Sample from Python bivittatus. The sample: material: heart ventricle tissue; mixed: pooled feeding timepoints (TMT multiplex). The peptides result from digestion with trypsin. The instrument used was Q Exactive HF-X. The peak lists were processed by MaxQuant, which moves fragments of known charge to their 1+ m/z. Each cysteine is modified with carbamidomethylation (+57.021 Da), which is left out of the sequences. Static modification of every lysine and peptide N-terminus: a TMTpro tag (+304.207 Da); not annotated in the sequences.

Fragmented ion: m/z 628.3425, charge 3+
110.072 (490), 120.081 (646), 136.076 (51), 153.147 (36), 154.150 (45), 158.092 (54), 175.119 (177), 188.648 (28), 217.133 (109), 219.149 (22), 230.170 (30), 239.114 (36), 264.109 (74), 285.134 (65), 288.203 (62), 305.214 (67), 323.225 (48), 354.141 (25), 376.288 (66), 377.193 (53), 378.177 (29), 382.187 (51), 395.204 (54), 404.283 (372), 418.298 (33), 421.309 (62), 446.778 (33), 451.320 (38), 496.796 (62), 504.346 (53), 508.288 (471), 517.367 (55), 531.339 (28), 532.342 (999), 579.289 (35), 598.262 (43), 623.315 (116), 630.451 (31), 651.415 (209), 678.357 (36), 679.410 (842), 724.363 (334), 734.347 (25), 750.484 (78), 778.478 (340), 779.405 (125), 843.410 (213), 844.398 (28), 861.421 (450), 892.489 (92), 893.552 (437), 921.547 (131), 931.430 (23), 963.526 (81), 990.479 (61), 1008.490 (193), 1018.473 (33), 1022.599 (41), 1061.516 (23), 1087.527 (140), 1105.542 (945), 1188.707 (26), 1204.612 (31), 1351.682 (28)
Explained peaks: {"175.119": "y1 +R", "395.204": "y3 +GY", "508.288": "y4 +L", "623.315": "y5 +D", "724.363": "y6 +T", "861.421": "y7 +H", "1008.490": "y8 +F", "1105.542": "y9 +P", "1204.612": "y10 +V", "1351.682": "y11 +F", "404.283": "b1 +V", "532.342": "b2 +Q", "679.410": "b3 +F", "778.478": "b4 +V", "1022.599": "b6 +PF", "158.092": "y1-NH3", "377.193": "y3-H2O", "378.177": "y3-NH3", "843.410": "y7-H2O", "844.398": "y7-NH3", "990.479": "y8-H2O", "1087.527": "y9-H2O", "376.288": "a1", "504.346": "a2", "651.415": "a3", "750.484": "a4", "239.114": "int. HT", "285.134": "int. FH", "354.141": "int. HTD", "382.187": "int. PFH", "598.262": "int. PFHTD", "110.072": "imm. H", "120.081": "imm. F", "136.076": "imm. Y", "305.214": "cleaved tag"}
Ranking:
1. VQFVPFHTDLGYR	99%
Mods: only the fixed ones
Formula: C83[13C]7H132N20[15N]2O22
Mass error: -0.3 ppm
Intensity explained: 81%
Protein match: Lysophosphatidylserine lipase ABHD12 (ABHD12, A0A9F2R4R7)
Precursor neutral mass: 1882.006 Da